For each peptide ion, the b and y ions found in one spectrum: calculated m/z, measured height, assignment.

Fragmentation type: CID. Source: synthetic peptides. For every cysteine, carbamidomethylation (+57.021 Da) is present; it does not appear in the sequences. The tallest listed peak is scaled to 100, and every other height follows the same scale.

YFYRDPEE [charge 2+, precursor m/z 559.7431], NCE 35
[311.1390,30%] b2+
[374.1558,20%] y3+
[421.6952,2%] b6++
[474.2024,3%] b3+
[478.2114,3%] y7++
[486.2165,32%] b7++
[489.1827,7%] y4+
[630.3035,10%] b4+
[645.2839,12%] y5+
[745.3304,25%] b5+
[808.3472,100%] y6+
[842.3832,3%] b6+
[955.4156,5%] y7+
[971.4258,29%] b7+

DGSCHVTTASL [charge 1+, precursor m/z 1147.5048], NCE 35
[557.1772,14%] b5+
[591.3348,1%] y6+
[656.2457,69%] b6+
[728.3937,7%] y7+
[757.2933,29%] b7+
[858.3411,33%] b8+
[888.4244,3%] y8+
[929.3782,100%] b9+
[975.4564,3%] y9+
[1016.4102,58%] b10+
[1032.4779,34%] y10+

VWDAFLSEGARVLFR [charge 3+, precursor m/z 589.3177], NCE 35
[286.1550,22%] b2+
[401.1819,9%] b3+
[472.2191,5%] b4+
[517.7907,7%] y9++
[574.3328,23%] y10++
[619.2875,2%] b5+
[647.8669,16%] y11++
[683.3855,12%] y12++
[732.3715,6%] b6+
[740.8990,100%] y13++
[833.9387,27%] y14++

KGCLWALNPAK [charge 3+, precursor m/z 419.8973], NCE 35
[147.1128,3%] y1+
[215.1264,2%] y4++
[218.1499,1%] y2+
[271.6685,20%] y5++
[307.1870,21%] y6++
[315.2027,21%] y3+
[323.1625,100%] b5++
[346.1544,3%] b3+
[358.6811,35%] b6++
[400.2267,18%] y7++
[429.2456,36%] y4+
[459.2384,32%] b4+
[472.2446,9%] b8++
[542.3297,66%] y5+
[556.2895,5%] b10++
[565.2948,2%] y10++
[613.3668,84%] y6+
[645.3177,24%] b5+
[716.3549,30%] b6+
[799.4461,2%] y7+
[829.4389,2%] b7+

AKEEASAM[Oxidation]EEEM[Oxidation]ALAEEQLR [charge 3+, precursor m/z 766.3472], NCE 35
[288.2030,4%] y2+
[416.2616,6%] y3+
[417.6867,1%] b8++
[429.7376,2%] y7++
[458.2245,5%] b4+
[529.2617,6%] b5+
[538.7739,4%] y9++
[545.3042,21%] y4+
[546.7293,8%] b10++
[603.2952,2%] y10++
[611.2506,4%] b11++
[616.2937,5%] b6+
[667.8165,2%] y11++
[674.3468,41%] y5+
[684.7683,10%] b12++
[687.3308,5%] b7+
[720.2869,20%] b13++
[732.3378,3%] y12++
[745.3839,100%] y6+
[776.8289,3%] b14++
[805.8555,2%] y13++
[812.3475,19%] b15++
[834.3662,4%] b8+
[841.3740,5%] y14++
[858.4680,23%] y7+
[876.8688,16%] b16++
[884.8900,5%] y15++
[920.4086,3%] y16++
[929.5051,15%] y8+
[941.3901,9%] b17++
[963.4088,3%] b9+
[1005.4194,10%] b18++
[1061.9614,15%] b19++
[1076.5405,6%] y9+
[1092.4514,4%] b10+
[1205.5830,2%] y10+
[1221.4940,3%] b11+
[1368.5294,1%] b12+
[1439.5665,1%] b13+

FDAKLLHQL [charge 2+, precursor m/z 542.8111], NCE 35
[260.1605,9%] y2+
[263.1026,13%] b2+
[334.1397,4%] b3+
[376.2449,2%] y6++
[397.2194,24%] y3+
[411.7634,72%] y7++
[413.2345,6%] b7++
[462.2347,4%] b4+
[469.2769,15%] y8++
[477.2638,100%] b8++
[510.3035,15%] y4+
[575.3188,8%] b5+
[623.3875,19%] y5+
[688.4028,19%] b6+
[751.4825,7%] y6+
[822.5196,13%] y7+
[825.4617,34%] b7+
[937.5466,2%] y8+
[953.5203,1%] b8+

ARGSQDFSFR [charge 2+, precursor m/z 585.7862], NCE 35
[175.1190,3%] y1+
[228.1455,4%] b2+
[322.1874,3%] y2+
[409.2194,4%] y3+
[472.2170,1%] y8++
[500.2576,4%] b5+
[550.2676,3%] y9++
[556.2878,100%] y4+
[615.2845,95%] b6+
[671.3148,5%] y5+
[762.3529,7%] b7+
[799.3734,3%] y6+
[849.3849,9%] b8+
[886.4053,4%] y7+
[943.4268,24%] y8+
[996.4534,11%] b9+

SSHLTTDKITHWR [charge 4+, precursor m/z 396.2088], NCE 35
[175.0713,7%] b2+
[249.6322,6%] y3++
[263.6346,3%] b5++
[280.8328,9%] y6+++
[300.1561,3%] y4++
[312.1302,4%] b3+
[319.1751,3%] y7+++
[328.5101,7%] b9+++
[352.8577,100%] y8+++
[356.6981,7%] y5++
[361.1983,23%] y2+
[362.1926,6%] b10+++
[371.6719,4%] b7++
[386.5403,5%] y9+++
[407.8789,6%] b11+++
[420.7456,8%] y6++
[424.2349,9%] y10+++
[425.2143,9%] b4+
[435.7194,1%] b8++
[469.9212,75%] y11+++
[478.2591,16%] y7++
[492.2614,10%] b9++
[498.2572,5%] y3+
[498.9319,23%] y12+++
[526.2620,2%] b5+
[528.7829,13%] y8++
[542.7853,1%] b10++
[579.3067,10%] y9++
[599.3049,7%] y4+
[611.3148,1%] b11++
[627.3097,2%] b6+
[635.8488,6%] y10++
[712.3889,3%] y5+
[742.3366,2%] b7+

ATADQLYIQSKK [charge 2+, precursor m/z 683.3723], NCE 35
[244.1292,3%] b3+
[275.2078,4%] y2+
[359.1561,16%] b4+
[362.2398,23%] y3+
[487.2147,10%] b5+
[490.2984,33%] y4+
[504.2979,18%] y8++
[561.8113,16%] y9++
[597.3299,83%] y10++
[600.2988,15%] b6+
[603.3824,51%] y5+
[610.3195,1%] b11++
[647.8537,20%] y11++
[763.3621,12%] b7+
[766.4457,100%] y6+
[876.4462,13%] b8+
[879.5298,55%] y7+
[1004.5048,7%] b9+
[1007.5884,38%] y8+
[1091.5367,4%] b10+
[1122.6154,17%] y9+
[1193.6525,17%] y10+
[1219.6317,8%] b11+

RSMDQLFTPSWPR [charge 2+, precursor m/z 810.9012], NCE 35
[272.1717,2%] y2+
[375.1809,3%] b3+
[458.2510,3%] y3+
[490.2079,83%] b4+
[502.2716,3%] y8++
[566.3009,2%] y9++
[582.2793,3%] b10++
[618.2664,7%] b5+
[642.3358,10%] y5+
[675.3190,5%] b11++
[689.3347,5%] y11++
[723.8453,3%] b12++
[731.3505,7%] b6+
[732.8506,3%] y12++
[743.3835,10%] y6+
[878.4189,7%] b7+
[890.4519,7%] y7+
[979.4666,10%] b8+
[1003.5359,7%] y8+
[1131.5946,100%] y9+
[1163.5514,7%] b10+
[1246.6215,3%] y10+
[1349.6307,14%] b11+
[1377.6620,2%] y11+
[1446.6835,3%] b12+
[1464.6940,7%] y12+

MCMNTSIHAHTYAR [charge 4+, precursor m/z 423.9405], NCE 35
[175.1190,1%] y1+
[216.4468,3%] y5+++
[246.1561,7%] y2+
[255.6372,7%] y4++
[285.8122,3%] y7+++
[292.0784,19%] b2+
[323.5069,3%] y8+++
[352.5175,2%] y9+++
[359.6852,3%] y6++
[386.2001,6%] y10+++
[395.1650,4%] b10+++
[409.2194,4%] y3+
[428.2146,3%] y7++
[467.8946,40%] y12+++
[484.7567,25%] y8++
[488.1959,2%] b8++
[506.8811,1%] b13+++
[510.2671,6%] y4+
[521.2382,100%] y13+++
[528.2727,22%] y9++
[537.1618,3%] b4+
[578.7965,17%] y10++
[592.2439,7%] b10++
[635.8180,13%] y11++
[638.2095,2%] b5+
[647.3260,3%] y5+
[701.3383,1%] y12++
[718.3631,2%] y6+
[725.2415,1%] b6+

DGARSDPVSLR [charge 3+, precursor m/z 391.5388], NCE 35
[173.0557,3%] b2+
[175.1190,4%] y1+
[188.1212,1%] y3++
[244.0928,3%] b3+
[286.1818,53%] y5++
[288.2030,5%] y2+
[301.6301,17%] b6++
[343.6952,2%] y6++
[350.1565,24%] b7++
[375.2350,100%] y3+
[400.1939,18%] b4+
[443.2067,5%] b9++
[465.2618,11%] y8++
[474.3035,13%] y4+
[487.2259,4%] b5+
[499.7487,2%] b10++
[500.7803,9%] y9++
[529.2911,3%] y10++
[571.3562,14%] y5+
[602.2529,24%] b6+
[699.3057,12%] b7+

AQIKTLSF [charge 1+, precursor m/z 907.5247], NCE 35
[313.1870,17%] b3+
[441.2820,13%] b4+
[542.3297,31%] b5+
[595.3450,30%] y5+
[655.4138,100%] b6+
[708.4291,35%] y6+
[742.4457,97%] b7+
[836.4876,2%] y7+

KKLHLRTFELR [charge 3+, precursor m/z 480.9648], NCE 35
[175.1190,4%] y1+
[257.1972,2%] b2+
[288.2030,51%] y2+
[370.2813,2%] b3+
[388.7663,2%] b6++
[411.2350,3%] y6++
[417.2456,2%] y3+
[467.7771,5%] y7++
[512.8243,2%] b8++
[536.3065,27%] y8++
[564.3140,2%] y4+
[577.3456,36%] b9++
[592.8486,81%] y9++
[620.4243,1%] b5+
[633.8877,3%] b10++
[656.8961,100%] y10++
[665.3617,3%] y5+